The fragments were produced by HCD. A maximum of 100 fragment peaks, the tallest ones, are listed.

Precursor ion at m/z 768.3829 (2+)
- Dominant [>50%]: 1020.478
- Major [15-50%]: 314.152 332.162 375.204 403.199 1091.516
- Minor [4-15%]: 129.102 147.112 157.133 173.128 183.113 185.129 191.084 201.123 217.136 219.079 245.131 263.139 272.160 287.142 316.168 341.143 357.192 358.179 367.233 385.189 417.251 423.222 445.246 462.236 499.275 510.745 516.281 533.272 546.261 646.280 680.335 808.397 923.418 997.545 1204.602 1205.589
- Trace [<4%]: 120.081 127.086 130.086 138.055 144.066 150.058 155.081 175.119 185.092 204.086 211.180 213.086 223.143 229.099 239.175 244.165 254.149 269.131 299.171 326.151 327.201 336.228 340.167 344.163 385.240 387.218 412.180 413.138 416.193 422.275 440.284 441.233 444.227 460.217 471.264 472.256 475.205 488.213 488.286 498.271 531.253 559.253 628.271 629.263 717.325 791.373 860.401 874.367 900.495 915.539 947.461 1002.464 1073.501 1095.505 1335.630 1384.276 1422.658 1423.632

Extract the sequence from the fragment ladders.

Precursor m/z 768.3829, charge 2+, neutral mass 1534.751 Da.

y ladder (C-terminus first), start = water + proton (19.018):
y1 147.112: +128.094 = K
y3 375.204: +228.092 = possibly D + L/I, or E + V, or M + P, or N + N
y4 462.236: +87.032 = S
y5 533.272: +71.036 = A
y6 680.335: +147.063 = F
y7 808.397: +128.062 = Q
y8 923.418: +115.021 = D
y9 1020.478: +97.060 = P
y10 1091.516: +71.038 = A
y11 1204.602: +113.086 = L/I
y12 1335.630: +131.028 = M
y13 1422.658: +87.028 = S
The whole peptide (MH+) lies 113.10 above the last y ion, matching L/I

b series from the N-terminal end, starting value H+ (1.007):
b2 201.123: +200.116 = possibly L/I + S, or T + V
b3 332.162: +131.039 = M
b4 445.246: +113.084 = L/I
b5 516.281: +71.035 = A

Partial sequence: LSMLAPDQFAS<gap 228.092>K. Read L as L or I.

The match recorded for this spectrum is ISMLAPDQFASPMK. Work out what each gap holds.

The gap of 228.092 is PM, calculated 228.093.
Its calculated mass is 1534.752 Da, and the precursor gives 1534.751.

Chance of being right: 99%
Labelled peaks: imm F at 120.08 | y1-H2O at 129.10 | y1-NH3 at 130.09 | y1 at 147.11 | int(LA-CO) at 157.13 | a2 at 173.13 | b2-H2O at 183.11 | int(SP) at 185.09 | int(LA) at 185.13 | int(SM-CO) at 191.08 | b2 at 201.12 | int(PD) at 213.09 | int(ML-CO) at 217.14 | int(SM) at 219.08 | int(PM) at 229.10 | int(ML) at 245.13 | b3-H2O at 314.15 | int(MLA) at 316.17 | b3 at 332.16 | int(PDQ) at 341.14 | y3-H2O at 357.19 | y3-NH3 at 358.18 | y3 at 375.20 | int(SMLA) at 403.20 | int(APDQ) at 412.18 | a4 at 417.25 | y4-H2O at 444.23 | b4 at 445.25 | y4 at 462.24 | int(PDQF) at 488.21 | a5 at 488.29 | b5-H2O at 498.27 | y9 2+ at 510.75 | b5 at 516.28 | y5 at 533.27 | y10 2+ at 546.26 | int(PDQFAS) at 646.28 | y6 at 680.34 | y7-NH3 at 791.37 | y7 at 808.40 | y8 at 923.42 | y9-H2O at 1002.46 | y9 at 1020.48 | y10-H2O at 1073.50 | y10 at 1091.52 | y11 at 1204.60 | y12 at 1335.63 | y13 at 1422.66